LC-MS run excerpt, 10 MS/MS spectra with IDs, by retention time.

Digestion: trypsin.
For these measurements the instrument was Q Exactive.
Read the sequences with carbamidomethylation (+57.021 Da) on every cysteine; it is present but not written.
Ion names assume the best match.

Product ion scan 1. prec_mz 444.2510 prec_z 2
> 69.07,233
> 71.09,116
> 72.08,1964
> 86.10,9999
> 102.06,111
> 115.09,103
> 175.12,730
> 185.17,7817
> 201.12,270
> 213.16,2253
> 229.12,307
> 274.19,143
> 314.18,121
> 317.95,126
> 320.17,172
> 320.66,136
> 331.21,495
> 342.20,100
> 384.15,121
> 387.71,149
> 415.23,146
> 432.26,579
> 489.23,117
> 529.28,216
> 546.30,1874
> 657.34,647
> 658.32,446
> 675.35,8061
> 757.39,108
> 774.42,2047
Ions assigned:
| m/z | ion |
|---|---|
| 72.08 | immonium V |
| 86.10 | immonium L/I |
| 102.06 | immonium E |
| 175.12 | y1 |
| 185.17 | a2 |
| 201.12 | internal VE-28 |
| 213.16 | b2 |
| 229.12 | internal VE |
| 274.19 | y2 |
| 314.18 | y3-17 |
| 331.21 | y3 |
| 342.20 | b3 |
| 387.71 | y7(2+) |
| 415.23 | y4-17 |
| 432.26 | y4 |
| 529.28 | y5-17 |
| 546.30 | y5 |
| 657.34 | y6-18 |
| 658.32 | y6-17 |
| 675.35 | y6 |
| 757.39 | y7-17 |
| 774.42 | y7 |
Ranked matches:
* IVENTGVR, firm, 99%
Elemental formula: C37H66N12O13; Precursor error: +0.2 ppm; Bond coverage: 7 of 7

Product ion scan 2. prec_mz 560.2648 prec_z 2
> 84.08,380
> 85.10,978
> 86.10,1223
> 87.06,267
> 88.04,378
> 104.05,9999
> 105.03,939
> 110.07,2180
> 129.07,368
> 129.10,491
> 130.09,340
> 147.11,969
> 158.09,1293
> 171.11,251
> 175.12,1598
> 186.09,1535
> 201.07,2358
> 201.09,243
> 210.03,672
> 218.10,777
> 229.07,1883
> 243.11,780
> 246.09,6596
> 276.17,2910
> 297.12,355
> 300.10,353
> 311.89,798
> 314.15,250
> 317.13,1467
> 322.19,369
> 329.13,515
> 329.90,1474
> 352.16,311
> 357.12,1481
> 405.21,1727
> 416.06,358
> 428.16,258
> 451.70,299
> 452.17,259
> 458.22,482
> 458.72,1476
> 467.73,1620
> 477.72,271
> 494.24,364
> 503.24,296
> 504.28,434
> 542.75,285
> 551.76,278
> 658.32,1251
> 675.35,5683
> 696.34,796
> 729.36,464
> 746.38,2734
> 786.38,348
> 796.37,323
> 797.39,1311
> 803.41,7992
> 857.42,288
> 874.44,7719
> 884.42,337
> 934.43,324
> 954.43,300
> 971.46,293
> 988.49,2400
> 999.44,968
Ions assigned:
| m/z | ion |
|---|---|
| 87.06 | immonium N |
| 104.05 | immonium M |
| 129.07 | internal AG |
| 158.09 | y1-17 |
| 175.12 | y1 |
| 186.09 | internal NA |
| 218.10 | a2 |
| 229.07 | b2-17 |
| 243.11 | internal NAG |
| 246.09 | b2 |
| 276.17 | y2 |
| 300.10 | b3-17 |
| 314.15 | internal NAGA |
| 317.13 | b3 |
| 357.12 | b4-17 |
| 405.21 | y3 |
| 428.16 | b5-17 |
| 504.28 | y4 |
| 551.76 | p-17(2+) |
| 658.32 | y6-17 |
| 675.35 | y6 |
| 729.36 | y7-17 |
| 746.38 | y7 |
| 786.38 | y8-17 |
| 803.41 | y8 |
| 857.42 | y9-17 |
| 874.44 | y9 |
| 971.46 | y10-17 |
| 988.49 | y10 |
Ranked matches:
* MNAGANGVETR, firm, 99%
Elemental formula: C43H74N16O17S; Precursor error: +1.1 ppm; Bond coverage: 9 of 10

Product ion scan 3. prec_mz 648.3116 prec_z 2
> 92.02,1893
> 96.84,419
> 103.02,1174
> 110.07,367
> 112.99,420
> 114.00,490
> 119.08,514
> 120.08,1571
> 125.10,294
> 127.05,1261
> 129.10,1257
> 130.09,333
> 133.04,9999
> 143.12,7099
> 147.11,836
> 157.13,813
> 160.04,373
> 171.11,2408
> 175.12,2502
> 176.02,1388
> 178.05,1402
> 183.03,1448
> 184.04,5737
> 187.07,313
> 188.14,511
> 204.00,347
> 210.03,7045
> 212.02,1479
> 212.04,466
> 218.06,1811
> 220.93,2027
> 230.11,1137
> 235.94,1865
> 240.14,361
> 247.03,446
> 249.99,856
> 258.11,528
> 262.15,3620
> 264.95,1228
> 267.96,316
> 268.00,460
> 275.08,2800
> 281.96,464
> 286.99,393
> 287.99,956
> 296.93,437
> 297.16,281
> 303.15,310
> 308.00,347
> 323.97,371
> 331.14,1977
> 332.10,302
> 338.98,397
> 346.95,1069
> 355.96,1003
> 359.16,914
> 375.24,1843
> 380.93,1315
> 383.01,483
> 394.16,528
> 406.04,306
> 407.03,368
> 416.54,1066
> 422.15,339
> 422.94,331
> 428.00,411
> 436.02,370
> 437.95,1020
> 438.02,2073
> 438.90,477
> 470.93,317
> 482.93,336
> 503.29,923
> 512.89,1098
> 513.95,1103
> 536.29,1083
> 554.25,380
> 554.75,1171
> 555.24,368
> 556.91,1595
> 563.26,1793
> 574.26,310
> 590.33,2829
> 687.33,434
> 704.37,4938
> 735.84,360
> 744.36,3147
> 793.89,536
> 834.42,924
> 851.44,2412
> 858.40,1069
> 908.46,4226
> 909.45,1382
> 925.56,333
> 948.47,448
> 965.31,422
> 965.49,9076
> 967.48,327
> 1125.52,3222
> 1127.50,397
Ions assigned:
| m/z | ion |
|---|---|
| 120.08 | immonium F |
| 133.04 | immonium C(cam) |
| 143.12 | a2 |
| 171.11 | b2 |
| 175.12 | y1 |
| 262.15 | y2 |
| 275.08 | internal CGG |
| 303.15 | a3 |
| 331.14 | b3 |
| 375.24 | y3 |
| 422.15 | internal CGGF |
| 503.29 | y4 |
| 554.25 | y10-18(2+) |
| 554.75 | y10-17(2+) |
| 563.26 | y10(2+) |
| 590.33 | y5 |
| 687.33 | y6-17 |
| 704.37 | y6 |
| 834.42 | y7-17 |
| 851.44 | y7 |
| 908.46 | y8 |
| 948.47 | y9-17 |
| 965.49 | y9 |
| 1125.52 | y10 |
Ranked matches:
* GLCGGFNSQISR, firm, 99%
Elemental formula: C53H86N18O18S; Precursor error: -0.1 ppm; Bond coverage: 10 of 11

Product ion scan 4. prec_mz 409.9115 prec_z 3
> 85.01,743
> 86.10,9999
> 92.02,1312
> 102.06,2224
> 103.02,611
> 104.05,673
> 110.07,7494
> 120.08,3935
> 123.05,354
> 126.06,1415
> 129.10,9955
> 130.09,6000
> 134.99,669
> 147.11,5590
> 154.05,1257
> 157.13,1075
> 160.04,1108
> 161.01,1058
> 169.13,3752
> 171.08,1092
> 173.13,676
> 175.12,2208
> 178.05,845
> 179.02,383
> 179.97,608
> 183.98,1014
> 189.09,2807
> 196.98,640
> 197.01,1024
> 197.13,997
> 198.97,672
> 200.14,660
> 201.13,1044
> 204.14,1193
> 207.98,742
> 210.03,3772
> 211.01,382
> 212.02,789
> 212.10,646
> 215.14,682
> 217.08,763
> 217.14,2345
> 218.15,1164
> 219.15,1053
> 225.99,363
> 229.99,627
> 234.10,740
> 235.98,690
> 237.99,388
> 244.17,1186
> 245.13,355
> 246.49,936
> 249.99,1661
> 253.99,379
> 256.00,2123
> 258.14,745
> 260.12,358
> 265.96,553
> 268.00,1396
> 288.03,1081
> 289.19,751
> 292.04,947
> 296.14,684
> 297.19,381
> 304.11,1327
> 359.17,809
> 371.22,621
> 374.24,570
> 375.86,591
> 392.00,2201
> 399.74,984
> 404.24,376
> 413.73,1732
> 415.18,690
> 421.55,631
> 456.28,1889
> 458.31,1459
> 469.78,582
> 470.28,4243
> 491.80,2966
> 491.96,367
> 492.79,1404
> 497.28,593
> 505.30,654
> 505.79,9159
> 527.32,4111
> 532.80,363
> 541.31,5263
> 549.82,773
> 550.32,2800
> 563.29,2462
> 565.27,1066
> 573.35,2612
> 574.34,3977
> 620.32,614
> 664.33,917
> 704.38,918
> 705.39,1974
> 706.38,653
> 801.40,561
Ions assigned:
| m/z | ion |
|---|---|
| 86.10 | immonium L/I |
| 129.10 | y1-18 |
| 130.09 | y1-17 |
| 147.11 | y1 |
| 200.14 | y2-18 |
| 201.13 | y2-17 |
| 218.15 | y2 |
| 258.14 | b4(2+) |
| 289.19 | y3 |
| 359.17 | b3 |
| 404.24 | p-17(3+) |
| 413.73 | b7(2+) |
| 470.28 | b8(2+) |
| 497.28 | b9-17(2+) |
| 505.79 | b9(2+) |
| 527.32 | y10-18(2+) |
| 532.80 | b10-17(2+) |
| 541.31 | b10(2+) |
Ranked matches:
* RSDRPTLIAAK, firm, 99%
Elemental formula: C52H94N18O16; Precursor error: +2.6 ppm; Bond coverage: 6 of 10

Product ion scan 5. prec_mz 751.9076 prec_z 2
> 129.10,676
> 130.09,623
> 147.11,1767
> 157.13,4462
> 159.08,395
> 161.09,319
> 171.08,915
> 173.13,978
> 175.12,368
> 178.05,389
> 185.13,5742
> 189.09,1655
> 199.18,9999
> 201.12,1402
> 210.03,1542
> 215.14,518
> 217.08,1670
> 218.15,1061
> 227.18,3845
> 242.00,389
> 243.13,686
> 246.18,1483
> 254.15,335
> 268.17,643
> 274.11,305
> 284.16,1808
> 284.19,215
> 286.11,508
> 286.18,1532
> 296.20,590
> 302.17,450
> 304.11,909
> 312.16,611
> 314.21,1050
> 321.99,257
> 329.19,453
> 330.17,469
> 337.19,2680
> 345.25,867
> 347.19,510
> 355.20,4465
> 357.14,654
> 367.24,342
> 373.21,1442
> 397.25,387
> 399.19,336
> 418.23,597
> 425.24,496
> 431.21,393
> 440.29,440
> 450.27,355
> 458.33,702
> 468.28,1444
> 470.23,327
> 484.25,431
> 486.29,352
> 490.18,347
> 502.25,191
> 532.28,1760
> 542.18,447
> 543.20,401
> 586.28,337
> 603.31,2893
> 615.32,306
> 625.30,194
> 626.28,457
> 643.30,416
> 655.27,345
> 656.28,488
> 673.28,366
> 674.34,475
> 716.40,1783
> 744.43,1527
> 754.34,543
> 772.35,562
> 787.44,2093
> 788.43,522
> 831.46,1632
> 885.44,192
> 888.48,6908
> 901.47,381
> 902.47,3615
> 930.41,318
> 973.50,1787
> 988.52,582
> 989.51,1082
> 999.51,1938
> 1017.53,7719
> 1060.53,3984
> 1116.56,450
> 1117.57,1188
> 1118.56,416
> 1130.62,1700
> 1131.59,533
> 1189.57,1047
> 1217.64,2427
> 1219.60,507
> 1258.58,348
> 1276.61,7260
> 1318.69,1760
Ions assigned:
| m/z | ion |
|---|---|
| 129.10 | y1-18 |
| 130.09 | y1-17 |
| 147.11 | y1 |
| 157.13 | a2 |
| 161.09 | internal TS-28 |
| 171.08 | internal TS-18 |
| 173.13 | internal SI-28 |
| 185.13 | b2 |
| 189.09 | internal TS |
| 201.12 | internal SI |
| 215.14 | internal IT |
| 243.13 | internal IE |
| 246.18 | y2 |
| 268.17 | b3-18 |
| 274.11 | internal EGS |
| 284.16 | internal ITS-18 |
| 286.18 | b3 |
| 302.17 | internal ITS |
| 312.16 | internal SIE-18 |
| 330.17 | internal SIE |
| 345.25 | y3 |
| 355.20 | b4-18 |
| 373.21 | b4 |
| 431.21 | internal TSIE |
| 458.33 | y4 |
| 468.28 | b5-18 |
| 486.29 | b5 |
| 744.43 | y7 |
| 831.46 | y8 |
| 888.48 | y9 |
| 999.51 | y10-18 |
| 1017.53 | y10 |
| 1130.62 | y11 |
| 1217.64 | y12 |
| 1318.69 | y13 |
Ranked matches:
* AITSIEGSGNDLVVK, firm, 99%
Elemental formula: C64H111N17O24; Precursor error: +1.2 ppm; Bond coverage: 11 of 14

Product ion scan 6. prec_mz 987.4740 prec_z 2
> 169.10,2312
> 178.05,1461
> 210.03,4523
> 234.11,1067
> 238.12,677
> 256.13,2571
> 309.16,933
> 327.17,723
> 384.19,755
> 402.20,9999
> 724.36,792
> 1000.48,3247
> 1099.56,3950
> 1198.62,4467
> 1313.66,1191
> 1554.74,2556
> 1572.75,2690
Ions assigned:
| m/z | ion |
|---|---|
| 169.10 | internal AP |
| 234.11 | y3 |
| 238.12 | internal SAP-18 |
| 256.13 | internal SAP |
| 327.17 | internal SAPA |
| 384.19 | y5-18 |
| 402.20 | y5 |
| 724.36 | b7 |
| 1000.48 | b9 |
| 1099.56 | b10 |
| 1198.62 | b11 |
| 1313.66 | b12 |
| 1554.74 | b15-18 |
| 1572.75 | b15 |
Ranked matches:
* SAVITHDFEVVDTSAPASAG, good, 90%
Elemental formula: C85H132N22O32; Precursor error: -2.2 ppm; Bond coverage: 7 of 19

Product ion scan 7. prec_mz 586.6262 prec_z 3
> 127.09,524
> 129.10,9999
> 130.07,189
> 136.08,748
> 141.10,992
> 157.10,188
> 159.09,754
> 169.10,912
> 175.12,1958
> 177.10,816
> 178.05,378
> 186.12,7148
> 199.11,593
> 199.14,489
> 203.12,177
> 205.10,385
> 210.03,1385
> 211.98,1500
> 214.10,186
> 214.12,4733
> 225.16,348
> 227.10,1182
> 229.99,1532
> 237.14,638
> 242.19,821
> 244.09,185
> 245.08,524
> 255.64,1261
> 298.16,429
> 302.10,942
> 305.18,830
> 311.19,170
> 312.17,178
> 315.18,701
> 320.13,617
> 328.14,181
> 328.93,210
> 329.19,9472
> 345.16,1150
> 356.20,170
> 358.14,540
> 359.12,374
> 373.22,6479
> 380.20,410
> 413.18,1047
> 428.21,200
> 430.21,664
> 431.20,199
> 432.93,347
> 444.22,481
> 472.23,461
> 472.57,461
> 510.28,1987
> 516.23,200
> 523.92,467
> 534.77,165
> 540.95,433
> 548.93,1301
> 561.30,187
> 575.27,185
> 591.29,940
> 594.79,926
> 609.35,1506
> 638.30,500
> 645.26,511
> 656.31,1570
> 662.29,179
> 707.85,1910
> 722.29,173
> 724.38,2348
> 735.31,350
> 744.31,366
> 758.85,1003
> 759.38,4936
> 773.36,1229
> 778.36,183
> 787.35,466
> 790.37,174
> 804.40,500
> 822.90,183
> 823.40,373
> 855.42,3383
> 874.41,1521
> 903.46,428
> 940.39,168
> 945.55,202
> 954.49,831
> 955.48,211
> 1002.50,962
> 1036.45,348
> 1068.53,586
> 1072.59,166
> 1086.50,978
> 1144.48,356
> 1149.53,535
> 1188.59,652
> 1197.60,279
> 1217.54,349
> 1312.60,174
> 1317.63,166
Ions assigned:
| m/z | ion |
|---|---|
| 141.10 | b3-18(2+) |
| 175.12 | y1 |
| 225.16 | b2-17 |
| 242.19 | b2 |
| 255.64 | y4(2+) |
| 305.18 | y5(2+) |
| 320.13 | internal GFD |
| 356.20 | y3-17 |
| 359.12 | internal DEN |
| 373.22 | y3 |
| 428.21 | y7(2+) |
| 510.28 | y4 |
| 534.77 | y9(2+) |
| 548.93 | y14(3+) |
| 561.30 | b5 |
| 575.27 | b10(2+) |
| 609.35 | y5 |
| 724.38 | y6 |
| 758.85 | y13(2+) |
| 804.40 | b7 |
| 822.90 | y14(2+) |
| 855.42 | y7 |
| 903.46 | b8 |
| 954.49 | y8 |
| 1068.53 | y9 |
| 1149.53 | b10 |
| 1312.60 | y11 |
Ranked matches:
* LKGFDENVMDVHPTR, firm, 99%
Elemental formula: C76H120N22O24S; Precursor error: +0.1 ppm; Bond coverage: 12 of 14
Likely also present: NVMPEWKDPAFDPGR (3+, m/z 586.95): b2 214.12, y3 329.19, b3 345.16, y4 444.22, y5 591.29, y7 759.38, y8 874.41, y9 1002.50, y11 1317.63

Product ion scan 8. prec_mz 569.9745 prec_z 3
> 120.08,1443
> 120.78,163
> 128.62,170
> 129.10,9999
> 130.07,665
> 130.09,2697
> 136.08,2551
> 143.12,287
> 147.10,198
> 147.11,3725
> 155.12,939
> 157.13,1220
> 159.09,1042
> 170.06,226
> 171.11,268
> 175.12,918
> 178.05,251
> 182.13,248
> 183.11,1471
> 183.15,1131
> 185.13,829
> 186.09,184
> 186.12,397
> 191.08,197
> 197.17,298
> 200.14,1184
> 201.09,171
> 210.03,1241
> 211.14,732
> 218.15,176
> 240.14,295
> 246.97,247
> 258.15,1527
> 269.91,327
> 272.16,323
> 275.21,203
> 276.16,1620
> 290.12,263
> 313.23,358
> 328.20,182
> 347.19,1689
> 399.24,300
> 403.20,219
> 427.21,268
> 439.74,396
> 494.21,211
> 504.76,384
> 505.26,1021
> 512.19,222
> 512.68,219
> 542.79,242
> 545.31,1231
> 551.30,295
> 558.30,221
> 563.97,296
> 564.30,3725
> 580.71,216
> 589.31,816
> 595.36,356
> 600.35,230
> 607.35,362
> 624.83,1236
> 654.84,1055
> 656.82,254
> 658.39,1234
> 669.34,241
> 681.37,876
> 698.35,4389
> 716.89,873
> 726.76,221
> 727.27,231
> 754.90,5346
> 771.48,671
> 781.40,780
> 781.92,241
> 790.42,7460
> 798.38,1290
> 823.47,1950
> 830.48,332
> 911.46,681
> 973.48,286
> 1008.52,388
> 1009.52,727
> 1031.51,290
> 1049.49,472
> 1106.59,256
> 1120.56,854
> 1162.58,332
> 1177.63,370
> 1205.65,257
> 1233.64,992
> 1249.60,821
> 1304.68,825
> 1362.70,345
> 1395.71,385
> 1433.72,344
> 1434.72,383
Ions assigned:
| m/z | ion |
|---|---|
| 120.08 | immonium F |
| 129.10 | y1-18 |
| 130.09 | y1-17 |
| 147.11 | y1 |
| 157.13 | internal AI-28 |
| 182.13 | b2-18 |
| 183.11 | b2-17 |
| 185.13 | internal AI |
| 200.14 | b2 |
| 201.09 | internal AE |
| 258.15 | y2-18 |
| 272.16 | internal AIS |
| 276.16 | y2 |
| 290.12 | internal SMA |
| 313.23 | b3 |
| 347.19 | y3 |
| 439.74 | y7(2+) |
| 542.79 | b10-17(2+) |
| 563.97 | p-18(3+) |
| 564.30 | p-17(3+) |
| 589.31 | y10(2+) |
| 607.35 | y5 |
| 624.83 | b11(2+) |
| 654.84 | y11(2+) |
| 681.37 | b12(2+) |
| 698.35 | y12(2+) |
| 716.89 | b13(2+) |
| 754.90 | y13(2+) |
| 781.40 | b14(2+) |
| 790.42 | y14(2+) |
| 1106.59 | y9 |
| 1177.63 | y10 |
| 1395.71 | y12 |
Ranked matches:
* KAISMAIDRDFIAEK, firm, 99%
Elemental formula: C75H126N20O23S; Precursor error: -0.5 ppm; Bond coverage: 12 of 14

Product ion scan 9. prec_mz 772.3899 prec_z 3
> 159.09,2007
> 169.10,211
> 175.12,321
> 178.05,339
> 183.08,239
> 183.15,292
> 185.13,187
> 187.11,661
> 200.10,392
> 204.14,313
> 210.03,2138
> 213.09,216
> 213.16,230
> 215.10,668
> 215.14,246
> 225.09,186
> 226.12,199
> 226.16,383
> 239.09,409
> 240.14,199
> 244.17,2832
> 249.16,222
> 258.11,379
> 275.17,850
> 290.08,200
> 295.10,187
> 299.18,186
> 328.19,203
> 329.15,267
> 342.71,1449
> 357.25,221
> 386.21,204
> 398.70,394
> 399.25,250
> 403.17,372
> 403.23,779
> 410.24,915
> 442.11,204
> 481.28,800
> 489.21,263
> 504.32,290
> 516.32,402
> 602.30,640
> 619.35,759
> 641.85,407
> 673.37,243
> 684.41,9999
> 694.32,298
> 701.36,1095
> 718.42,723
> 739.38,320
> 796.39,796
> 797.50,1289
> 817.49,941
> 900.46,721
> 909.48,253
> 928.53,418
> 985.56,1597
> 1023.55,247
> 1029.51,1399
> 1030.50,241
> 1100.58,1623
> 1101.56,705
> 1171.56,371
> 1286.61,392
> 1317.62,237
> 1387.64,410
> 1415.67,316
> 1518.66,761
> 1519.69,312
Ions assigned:
| m/z | ion |
|---|---|
| 159.09 | immonium W |
| 169.10 | internal PA |
| 185.13 | internal AL |
| 187.11 | y2-17 |
| 200.10 | internal AQ |
| 204.14 | y2 |
| 213.16 | internal IV |
| 258.11 | internal QE |
| 275.17 | y3 |
| 290.08 | internal CE |
| 299.18 | internal VAQ |
| 329.15 | internal AQE |
| 342.71 | y7(2+) |
| 386.21 | y4-17 |
| 399.25 | y8(2+) |
| 403.17 | internal CEI |
| 403.23 | y4 |
| 410.24 | internal PALQ |
| 481.28 | internal PALQA |
| 489.21 | b4 |
| 516.32 | y5 |
| 602.30 | b5 |
| 673.37 | a6 |
| 684.41 | y7 |
| 694.32 | b12(2+) |
| 701.36 | b6 |
| 797.50 | y8 |
| 900.46 | b8 |
| 928.53 | y9 |
| 985.56 | y10 |
| 1029.51 | b9 |
| 1100.58 | y11 |
| 1387.64 | b12 |
| 1518.66 | b13 |
Ranked matches:
* AKCEIVAQEWDGMIPALQAGK, firm, 99%
Elemental formula: C101H163N27O31S2; Precursor error: +1.3 ppm; Bond coverage: 14 of 20

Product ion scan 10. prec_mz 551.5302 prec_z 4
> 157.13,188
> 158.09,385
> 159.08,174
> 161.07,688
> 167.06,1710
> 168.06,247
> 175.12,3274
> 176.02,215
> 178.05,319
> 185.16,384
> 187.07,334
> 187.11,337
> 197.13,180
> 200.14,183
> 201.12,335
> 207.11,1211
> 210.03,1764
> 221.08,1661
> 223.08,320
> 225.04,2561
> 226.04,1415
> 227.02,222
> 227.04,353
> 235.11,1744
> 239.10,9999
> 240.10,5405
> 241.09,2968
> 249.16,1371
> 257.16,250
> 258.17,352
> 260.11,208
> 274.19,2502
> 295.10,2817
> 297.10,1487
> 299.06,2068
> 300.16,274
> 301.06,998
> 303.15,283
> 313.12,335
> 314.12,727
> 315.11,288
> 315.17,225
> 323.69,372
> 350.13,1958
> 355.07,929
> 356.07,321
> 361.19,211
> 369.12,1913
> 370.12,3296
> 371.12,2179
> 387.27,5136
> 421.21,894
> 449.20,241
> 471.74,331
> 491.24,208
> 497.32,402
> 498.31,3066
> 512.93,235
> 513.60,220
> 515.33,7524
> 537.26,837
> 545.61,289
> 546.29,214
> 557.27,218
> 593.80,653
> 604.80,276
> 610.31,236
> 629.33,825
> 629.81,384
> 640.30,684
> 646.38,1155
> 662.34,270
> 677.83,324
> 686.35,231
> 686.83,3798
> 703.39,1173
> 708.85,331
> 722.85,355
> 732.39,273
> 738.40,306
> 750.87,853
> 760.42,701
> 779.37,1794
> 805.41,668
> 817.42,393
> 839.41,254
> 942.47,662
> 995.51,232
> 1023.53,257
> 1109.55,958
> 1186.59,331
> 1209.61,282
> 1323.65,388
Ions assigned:
| m/z | ion |
|---|---|
| 158.09 | y1-17 |
| 159.08 | internal AD-28 |
| 175.12 | y1 |
| 187.07 | internal AD |
| 207.11 | a2 |
| 235.11 | b2 |
| 257.16 | y2-17 |
| 258.17 | y4(2+) |
| 260.11 | internal MQ |
| 274.19 | y2 |
| 300.16 | internal LAD |
| 315.17 | y5-17(2+) |
| 323.69 | y5(2+) |
| 350.13 | b3 |
| 387.27 | y3 |
| 421.21 | a4 |
| 449.20 | b4 |
| 471.74 | b8(2+) |
| 497.32 | y4-18 |
| 498.31 | y4-17 |
| 515.33 | y4 |
| 537.26 | b9(2+) |
| 593.80 | b10(2+) |
| 629.33 | b11(2+) |
| 646.38 | y5 |
| 677.83 | b12-18(2+) |
| 686.83 | b12(2+) |
| 703.39 | y6 |
| 750.87 | b14(2+) |
| 760.42 | y7 |
| 779.37 | b15(2+) |
| 805.41 | b7 |
| 942.47 | b8 |
| 1186.59 | b10 |
Ranked matches:
* YADVKLDHMLADAGGMQLVR, firm, 99%
Elemental formula: C95H155N27O29S2; Precursor error: -0.4 ppm; Bond coverage: 16 of 19